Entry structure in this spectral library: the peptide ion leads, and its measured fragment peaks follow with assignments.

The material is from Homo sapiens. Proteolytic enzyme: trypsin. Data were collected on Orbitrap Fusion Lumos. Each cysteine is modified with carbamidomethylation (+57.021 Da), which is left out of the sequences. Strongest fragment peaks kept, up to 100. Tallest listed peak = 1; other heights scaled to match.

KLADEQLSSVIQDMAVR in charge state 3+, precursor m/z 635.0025
175.119 <0.35> "y1"
178.218 <0.31>
181.096 <0.10>
196.109 <0.10>
215.137 <0.16>
243.132 <0.23>
300.156 <0.13>
351.174 <0.17> "y6-H2O++"
476.267 <0.46> "y4"
501.310 <0.14>
508.252 <0.27>
578.313 <0.18>
591.292 <0.52> "y5"
621.338 <0.21>
622.329 <0.22>
685.355 <0.37> "b6"
702.327 <0.15> "y6-NH3"
719.349 <1.00> "y6"
728.444 <0.21>
798.439 <0.14> "b7"
799.442 <0.16>
832.436 <0.99> "y7"
856.495 <0.21>
908.958 <0.14>
931.506 <0.13> "y8"
954.486 <0.31> "b9-H2O"
957.490 <0.22>
972.487 <0.21> "b9"
1018.534 <0.32> "y9"
1026.604 <0.54>
1071.570 <0.40> "b10"
1105.568 <0.30> "y10"
1177.567 <0.16>
Reliability: secure

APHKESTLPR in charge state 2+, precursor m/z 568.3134
109.800 <0.02>
110.070 <0.14> "H immonium"
110.078 <0.02>
115.086 <0.03>
129.102 <0.11>
141.102 <0.14> "a2"
147.112 <0.03>
169.096 <0.22> "b2"
174.617 <0.03>
175.119 <0.05> "y1"
194.445 <0.03>
220.121 <0.03>
235.118 <0.05> "int(PH)"
266.161 <0.08> "int(HK)"
272.170 <0.05> "y2"
285.305 <0.04>
288.145 <0.05> "b3-H2O"
298.139 <0.13>
306.156 <0.09> "b3"
404.673 <0.03>
415.739 <0.07> "y7++"
419.221 <0.10>
474.734 <0.05>
475.262 <0.04> "y8-H2O++"
484.269 <1.00> "y8++"
532.796 <0.16> "y9++"
545.370 <0.03>
550.794 <0.05>
559.301 <0.09>
573.335 <0.12> "y5"
601.478 <0.04>
612.322 <0.06>
702.377 <0.29> "y6"
730.801 <0.03>
830.473 <0.37> "y7"
837.432 <0.41>
839.418 <0.04>
933.861 <0.03>
966.467 <0.04>
967.524 <0.19> "y8"
1037.507 <0.08>
Reliability: secure

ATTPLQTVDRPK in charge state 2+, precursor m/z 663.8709
120.080 <0.16>
126.442 <0.07>
129.102 <0.28> "y1-H2O"
139.866 <0.08>
147.113 <0.18> "y1"
155.082 <0.20> "b2-H2O"
173.092 <0.09> "b2"
175.119 <0.28>
178.217 <0.67>
183.149 <0.36>
199.180 <0.23>
211.145 <0.19>
227.175 <0.17>
235.120 <0.19>
238.120 <0.10>
244.167 <0.14> "y2"
256.130 <0.32> "b3-H2O"
260.108 <0.10>
261.161 <0.15>
276.156 <0.33>
294.182 <0.15>
305.183 <0.26>
306.161 <0.65>
318.181 <0.22>
339.204 <0.15> "int(PLQ)"
347.195 <0.41>
348.159 <0.13>
355.124 <0.11>
361.225 <0.18>
389.220 <0.26>
400.270 <0.19> "y3"
404.253 <0.45>
405.180 <0.31>
422.245 <0.12> "y7++"
438.275 <0.20>
473.241 <0.17>
478.774 <0.12> "y8++"
490.269 <0.29>
494.262 <0.19>
500.289 <0.15>
512.260 <0.18>
515.296 <0.13> "y4"
518.260 <0.15>
527.310 <1.00> "y9++"
540.281 <0.14>
542.763 <0.35>
551.285 <0.23>
568.836 <0.26> "y10-H2O++"
578.333 <0.15>
646.363 <0.37>
647.335 <0.14>
655.868 <0.14>
715.413 <0.52> "y6"
730.392 <0.86>
826.444 <0.19> "y7-NH3"
839.426 <0.20>
843.476 <0.69> "y7"
845.418 <0.29>
974.462 <0.51>
1023.516 <0.39>
1053.619 <1.00> "y9"
1055.609 <0.15>
1085.538 <0.19>
1102.525 <0.24>
1110.583 <0.12>
Reliability: secure

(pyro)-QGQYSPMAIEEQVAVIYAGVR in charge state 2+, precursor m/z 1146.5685
165.102 <0.02>
175.118 <0.12> "y1"
178.193 <0.04>
186.087 <0.05> "int(GQ)"
201.105 <0.07> "int(PM-CO)"
223.107 <0.04> "int(YS-CO)"
225.830 <0.02>
229.099 <0.11> "int(PM)"
233.092 <0.02> "int(YS-H2O)"
251.102 <0.06> "int(YS)"
269.124 <0.07> "a3"
274.186 <0.02> "y2"
276.133 <0.04>
279.442 <0.02>
297.119 <0.78> "b3"
300.137 <0.26> "int(PMA)"
314.179 <0.02> "y3-NH3"
316.131 <0.03> "int(SPM)"
318.146 <0.05>
321.117 <0.02>
331.208 <0.18> "y3"
344.125 <0.02>
355.208 <0.03>
361.151 <0.02>
362.137 <0.03>
385.225 <0.12>
387.168 <0.10> "int(SPMA)"
402.245 <0.19> "y4"
411.173 <0.02>
413.221 <0.17> "int(PMAI)"
415.162 <0.02>
429.191 <0.02>
431.233 <0.03>
432.188 <0.11> "a4"
460.182 <0.16> "b4"
468.288 <0.02>
484.186 <0.04>
500.253 <0.11>
501.205 <0.03>
511.190 <0.02>
512.178 <0.04>
519.218 <0.07> "a5"
529.204 <0.46> "b5-H2O"
542.264 <0.13> "int(PMAIE)"
547.215 <0.46> "b5"
550.232 <0.02>
565.208 <0.03>
565.309 <0.64> "y5"
590.328 <0.02>
626.256 <0.17> "b6-H2O"
629.301 <0.04>
644.264 <0.06> "b6"
645.277 <0.02>
656.325 <0.02>
663.307 <0.03>
670.338 <0.02>
671.308 <0.07> "int(PMAIEE)"
678.392 <0.61> "y6"
688.333 <0.03>
757.302 <0.03> "b7-H2O"
758.327 <0.03>
775.308 <0.18> "b7"
777.463 <0.24> "y7"
799.364 <0.11>
828.336 <0.03> "b8-H2O"
846.344 <0.21> "b8"
848.498 <0.52> "y8"
870.424 <0.02>
873.463 <0.08> "y16++"
898.430 <0.08>
941.420 <0.02> "b9-H2O"
947.565 <0.28> "y9"
959.429 <0.11> "b9"
969.466 <0.06>
970.482 <0.03>
1056.504 <0.03>
1058.592 <0.03> "y10-NH3"
1068.544 <0.03>
1075.624 <0.24> "y10"
1188.647 <0.02>
1204.666 <0.34> "y11"
1271.592 <0.03>
1315.688 <0.05> "y12-H2O"
1333.709 <1.00> "y12"
1418.669 <0.04>
1444.640 <0.05> "b13"
1445.631 <0.06> "b13 iso1"
1446.791 <0.54> "y13"
1499.851 <0.02>
1517.828 <0.33> "y14"
1588.777 <0.05>
1648.886 <0.06>
1649.865 <0.06>
1687.838 <0.03>
1688.878 <0.03>
1728.890 <0.03> "y16-NH3"
1745.920 <0.68> "y16"
1800.928 <0.03>
1832.961 <0.05> "y17"
1834.931 <0.03>
Reliability: secure